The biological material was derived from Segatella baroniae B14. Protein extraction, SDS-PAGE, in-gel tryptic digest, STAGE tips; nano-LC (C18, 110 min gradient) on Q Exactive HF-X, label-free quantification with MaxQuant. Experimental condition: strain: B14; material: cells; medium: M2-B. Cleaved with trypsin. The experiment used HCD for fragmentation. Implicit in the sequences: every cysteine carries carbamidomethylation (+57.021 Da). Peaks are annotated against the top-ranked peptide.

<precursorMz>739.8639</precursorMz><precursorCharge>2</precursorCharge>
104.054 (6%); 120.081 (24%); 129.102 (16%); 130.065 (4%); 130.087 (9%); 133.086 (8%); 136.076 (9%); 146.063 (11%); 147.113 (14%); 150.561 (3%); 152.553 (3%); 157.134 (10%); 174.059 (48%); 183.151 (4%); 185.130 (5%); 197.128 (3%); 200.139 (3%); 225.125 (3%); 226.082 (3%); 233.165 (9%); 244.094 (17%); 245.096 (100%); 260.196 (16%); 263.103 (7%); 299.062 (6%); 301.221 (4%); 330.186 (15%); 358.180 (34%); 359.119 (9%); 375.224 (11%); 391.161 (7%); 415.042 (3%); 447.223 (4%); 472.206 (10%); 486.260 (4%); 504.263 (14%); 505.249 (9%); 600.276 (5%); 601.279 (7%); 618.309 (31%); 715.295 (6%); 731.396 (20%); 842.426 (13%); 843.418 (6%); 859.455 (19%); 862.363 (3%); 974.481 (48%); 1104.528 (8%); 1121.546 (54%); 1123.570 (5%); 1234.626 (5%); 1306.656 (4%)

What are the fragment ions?
104.054 is M immonium, 120.081 is F immonium, 129.102 is y1-H2O, 130.087 is y1-NH3, 146.063 is a1, 147.113 is y1, 157.134 is int. AL-CO, 174.059 is b1, 185.130 is int. AL, 244.094 is int. DQ, 245.096 is b2, 260.196 is y2, 263.103 is int. FD, 330.186 is a3, 358.180 is b3, 359.119 is int. NED, 375.224 is y3, 391.161 is int. FDQ, 447.223 is int. ALFD, 472.206 is int. INED, 486.260 is y4-H2O, 504.263 is y4, 505.249 is b4, 601.279 is y5-NH3, 618.309 is y5, 731.396 is y6, 842.426 is y7-NH3, 859.455 is y7, 974.481 is y8, 1104.528 is y9-NH3, 1121.546 is y9, 1234.626 is y10

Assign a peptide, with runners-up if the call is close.
(+42.01)-MALFDQINEDIK - confident, 99%

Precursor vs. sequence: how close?
The calculated m/z is 739.8634, so the error is +0.7 ppm.

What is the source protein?
YqeY family protein (PBR_2748, D8DZ35), residues 1 to 12.